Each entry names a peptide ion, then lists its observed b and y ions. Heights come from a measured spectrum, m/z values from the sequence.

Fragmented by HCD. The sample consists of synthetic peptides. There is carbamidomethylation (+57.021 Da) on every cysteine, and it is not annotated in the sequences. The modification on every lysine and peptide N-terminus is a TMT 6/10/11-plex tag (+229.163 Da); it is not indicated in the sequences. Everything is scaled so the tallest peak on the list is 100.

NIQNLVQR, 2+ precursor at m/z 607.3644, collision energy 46
m/z: 175.1190, ab: 80, id: y1
m/z: 303.1775, ab: 16, id: y2
m/z: 344.2131, ab: 78, id: b1
m/z: 402.2459, ab: 13, id: y3
m/z: 457.2972, ab: 49, id: b2
m/z: 515.3300, ab: 7, id: y4
m/z: 585.3558, ab: 63, id: b3
m/z: 629.3729, ab: 10, id: y5
m/z: 699.3987, ab: 100, id: b4
m/z: 757.4315, ab: 9, id: y6
m/z: 812.4828, ab: 19, id: b5
m/z: 870.5156, ab: 10, id: y7

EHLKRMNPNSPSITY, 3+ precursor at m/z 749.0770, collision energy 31
m/z: 182.0812, ab: 43, id: y1
m/z: 283.1288, ab: 82, id: y2
m/z: 359.2128, ab: 8, id: b1
m/z: 580.2977, ab: 11, id: y5
m/z: 684.4027, ab: 20, id: b7^2
m/z: 789.9506, ab: 22, id: b9^2
m/z: 833.4666, ab: 36, id: b10^2
m/z: 881.9930, ab: 5, id: b11^2
m/z: 925.5090, ab: 100, id: b12^2
m/z: 982.0510, ab: 48, id: b13^2
m/z: 1032.5748, ab: 9, id: b14^2

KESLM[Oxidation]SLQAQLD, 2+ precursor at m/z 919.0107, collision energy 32
m/z: 134.0448, ab: 10, id: y1
m/z: 247.1288, ab: 9, id: y2
m/z: 375.1874, ab: 6, id: y3
m/z: 446.2245, ab: 2, id: y4
m/z: 574.2831, ab: 2, id: y5
m/z: 575.8307, ab: 35, id: b6^2
m/z: 587.4281, ab: 8, id: b1
m/z: 632.3728, ab: 44, id: b7^2
m/z: 696.4020, ab: 100, id: b8^2
m/z: 716.4707, ab: 8, id: b2
m/z: 731.9207, ab: 68, id: b9^2
m/z: 795.9499, ab: 65, id: b10^2
m/z: 803.5027, ab: 5, id: b3
m/z: 852.4919, ab: 14, id: b11^2
m/z: 916.5868, ab: 9, id: b4
m/z: 1063.6222, ab: 5, id: b5
m/z: 1150.6542, ab: 5, id: b6
m/z: 1263.7383, ab: 7, id: b7
m/z: 1391.7969, ab: 6, id: b8
m/z: 1462.8340, ab: 3, id: b9

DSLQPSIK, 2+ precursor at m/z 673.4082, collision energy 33
m/z: 337.2259, ab: 2, id: y4^2
m/z: 345.1971, ab: 76, id: b1
m/z: 376.2757, ab: 100, id: y1
m/z: 432.2292, ab: 53, id: b2
m/z: 489.3598, ab: 23, id: y2
m/z: 545.3132, ab: 95, id: b3
m/z: 576.3918, ab: 20, id: y3
m/z: 770.4246, ab: 4, id: b5
m/z: 801.5032, ab: 28, id: y5
m/z: 857.4566, ab: 18, id: b6
m/z: 914.5872, ab: 13, id: y6
m/z: 970.5406, ab: 15, id: b7
m/z: 1001.6193, ab: 21, id: y7

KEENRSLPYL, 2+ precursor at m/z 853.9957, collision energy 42
m/z: 295.1652, ab: 100, id: y2
m/z: 392.2180, ab: 92, id: y3
m/z: 558.3323, ab: 83, id: b5^2
m/z: 587.4281, ab: 57, id: b1
m/z: 601.8483, ab: 47, id: b6^2
m/z: 658.3903, ab: 23, id: b7^2
m/z: 706.9167, ab: 15, id: b8^2
m/z: 716.4707, ab: 43, id: b2
m/z: 748.4352, ab: 21, id: y6
m/z: 788.4484, ab: 26, id: b9^2
m/z: 845.5133, ab: 79, id: b3
m/z: 862.4781, ab: 92, id: y7
m/z: 959.5562, ab: 38, id: b4
m/z: 991.5208, ab: 30, id: y8
m/z: 1115.6573, ab: 21, id: b5
m/z: 1120.5634, ab: 23, id: y9

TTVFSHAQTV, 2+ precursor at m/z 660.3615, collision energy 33
m/z: 110.0706, ab: 45, id: imm H
m/z: 219.1339, ab: 9, id: y2
m/z: 451.7503, ab: 82, id: b6^2
m/z: 487.2689, ab: 91, id: b7^2
m/z: 531.3340, ab: 18, id: b3
m/z: 551.2982, ab: 100, id: b8^2
m/z: 601.8220, ab: 27, id: b9^2
m/z: 678.4024, ab: 27, id: b4
m/z: 765.4344, ab: 55, id: b5
m/z: 902.4933, ab: 18, id: b6
m/z: 973.5305, ab: 9, id: b7

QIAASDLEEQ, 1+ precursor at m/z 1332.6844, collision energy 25
m/z: 276.1190, ab: 1, id: y2
m/z: 358.2288, ab: 34, id: b1
m/z: 471.3128, ab: 46, id: b2
m/z: 542.3500, ab: 55, id: b3
m/z: 613.3871, ab: 57, id: b4
m/z: 700.4191, ab: 29, id: b5
m/z: 720.3046, ab: 1, id: y6
m/z: 791.3417, ab: 1, id: y7
m/z: 815.4460, ab: 100, id: b6
m/z: 862.3788, ab: 4, id: y8
m/z: 928.5301, ab: 51, id: b7
m/z: 975.4630, ab: 5, id: y9
m/z: 1057.5728, ab: 72, id: b8
m/z: 1186.6154, ab: 88, id: b9

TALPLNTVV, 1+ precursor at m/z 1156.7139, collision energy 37
m/z: 217.1547, ab: 1, id: y2
m/z: 331.2179, ab: 32, id: b1
m/z: 402.2550, ab: 100, id: b2
m/z: 515.3391, ab: 71, id: b3
m/z: 612.3918, ab: 5, id: b4
m/z: 725.4759, ab: 7, id: b5
m/z: 839.5188, ab: 8, id: b6
m/z: 940.5665, ab: 3, id: b7

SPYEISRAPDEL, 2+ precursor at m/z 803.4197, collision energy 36
m/z: 132.1019, ab: 2, id: y1
m/z: 317.2022, ab: 100, id: b1
m/z: 376.1714, ab: 2, id: y3
m/z: 473.2242, ab: 23, id: y4
m/z: 531.7927, ab: 40, id: b7^2
m/z: 544.2613, ab: 7, id: y5
m/z: 567.3113, ab: 9, id: b8^2
m/z: 577.3184, ab: 11, id: b3
m/z: 615.8376, ab: 3, id: b9^2
m/z: 673.3511, ab: 98, id: b10^2
m/z: 700.3624, ab: 5, id: y6
m/z: 706.3609, ab: 48, id: b4
m/z: 737.8724, ab: 18, id: b11^2
m/z: 787.3945, ab: 13, id: y7
m/z: 819.4450, ab: 21, id: b5
m/z: 900.4785, ab: 17, id: y8
m/z: 906.4770, ab: 10, id: b6
m/z: 1029.5211, ab: 24, id: y9
m/z: 1062.5781, ab: 2, id: b7
m/z: 1192.5845, ab: 9, id: y10
m/z: 1289.6372, ab: 55, id: y11

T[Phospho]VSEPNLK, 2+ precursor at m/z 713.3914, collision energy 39
m/z: 350.7314, ab: 3, id: y4^2
m/z: 376.2757, ab: 48, id: y1
m/z: 411.1842, ab: 18, id: b1
m/z: 489.3598, ab: 18, id: y2
m/z: 510.2526, ab: 2, id: b2
m/z: 597.2847, ab: 1, id: b3
m/z: 603.4027, ab: 8, id: y3
m/z: 700.4555, ab: 100, id: y4
m/z: 726.3273, ab: 4, id: b4
m/z: 829.4981, ab: 8, id: y5
m/z: 916.5301, ab: 19, id: y6
m/z: 1015.5985, ab: 12, id: y7